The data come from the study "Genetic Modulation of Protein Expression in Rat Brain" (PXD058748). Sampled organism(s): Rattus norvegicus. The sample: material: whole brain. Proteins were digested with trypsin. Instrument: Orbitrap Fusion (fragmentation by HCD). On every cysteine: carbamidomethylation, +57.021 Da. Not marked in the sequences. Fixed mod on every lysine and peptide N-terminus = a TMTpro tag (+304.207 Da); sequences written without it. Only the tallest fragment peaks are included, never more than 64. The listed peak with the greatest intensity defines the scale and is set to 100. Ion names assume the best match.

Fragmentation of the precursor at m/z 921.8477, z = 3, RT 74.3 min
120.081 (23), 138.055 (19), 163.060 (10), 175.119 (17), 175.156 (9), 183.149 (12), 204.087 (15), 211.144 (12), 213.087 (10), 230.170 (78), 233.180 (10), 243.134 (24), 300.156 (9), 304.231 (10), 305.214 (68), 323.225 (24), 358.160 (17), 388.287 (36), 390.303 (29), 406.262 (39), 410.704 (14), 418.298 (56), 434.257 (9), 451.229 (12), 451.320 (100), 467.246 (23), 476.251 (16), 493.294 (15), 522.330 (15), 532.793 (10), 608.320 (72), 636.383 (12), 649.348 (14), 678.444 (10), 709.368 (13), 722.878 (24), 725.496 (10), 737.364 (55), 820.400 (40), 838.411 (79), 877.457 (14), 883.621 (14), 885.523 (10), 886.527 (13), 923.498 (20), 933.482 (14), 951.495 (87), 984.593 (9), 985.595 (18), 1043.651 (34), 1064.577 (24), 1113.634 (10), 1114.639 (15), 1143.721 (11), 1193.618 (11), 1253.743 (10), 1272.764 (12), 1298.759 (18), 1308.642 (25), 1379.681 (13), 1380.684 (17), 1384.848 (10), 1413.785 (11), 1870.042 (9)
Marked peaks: {"243.13": "internal LE", "300.16": "internal DAI", "305.21": "whole tag", "358.16": "internal LED", "406.26": "b1", "451.32": "y1", "493.29": "b2", "522.33": "y3++", "608.32": "b3", "636.38": "y5++", "709.37": "a4", "737.36": "b4", "820.40": "b5-H2O", "838.41": "b5", "883.62": "y2", "923.50": "a6", "933.48": "b6-H2O", "951.50": "b6", "1043.65": "y3", "1064.58": "b7", "1193.62": "b8", "1253.74": "y5-H2O", "1308.64": "b9", "1379.68": "b10", "1380.68": "b10 13C", "1384.85": "y6"}
Peptide call: TSDETLLEDAIEVCKK
Estimated confidence: 99%
Modified residues: only the fixed ones; Calculated mass: 2762.5193 Da; Precursor mass error: +0.7 ppm; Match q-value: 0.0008; Species: Rattus norvegicus; Order taken from the database: E12-V13